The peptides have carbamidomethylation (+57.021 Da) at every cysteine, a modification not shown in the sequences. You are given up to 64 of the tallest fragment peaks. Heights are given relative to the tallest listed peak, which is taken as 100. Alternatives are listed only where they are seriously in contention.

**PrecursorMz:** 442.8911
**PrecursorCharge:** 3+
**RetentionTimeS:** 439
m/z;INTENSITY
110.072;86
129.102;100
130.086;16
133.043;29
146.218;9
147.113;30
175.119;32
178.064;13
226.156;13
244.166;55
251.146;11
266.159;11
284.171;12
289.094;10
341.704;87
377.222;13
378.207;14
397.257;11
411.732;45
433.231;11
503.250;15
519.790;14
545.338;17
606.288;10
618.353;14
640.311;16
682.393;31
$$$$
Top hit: CQNNKDAVIHK [99%]
PTMs: only the fixed ones; Chemical formula: C54H91N19O18S; Calculated mass: 1325.6510 Da; Intensity explained: 59%; Bond coverage: 5 of 10; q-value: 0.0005; Protein's organism: Nasonia vitripennis; Stretches of unproven order: C1-Q2, N3-K5, D6-V8
Peaks accounted for: y1-H2O = 129.102, y6 2+ = 341.704, immonium H = 110.072, y6 = 682.393, y1 = 147.113, a1 = 133.043, y1-NH3 = 130.086, y9 2+ = 519.790, y2 = 284.171, y3 = 397.257, b2 = 289.094

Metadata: The specimen is from Nasonia vitripennis. Proteins were subjected to digestion with trypsin. The data come from Q Exactive HF.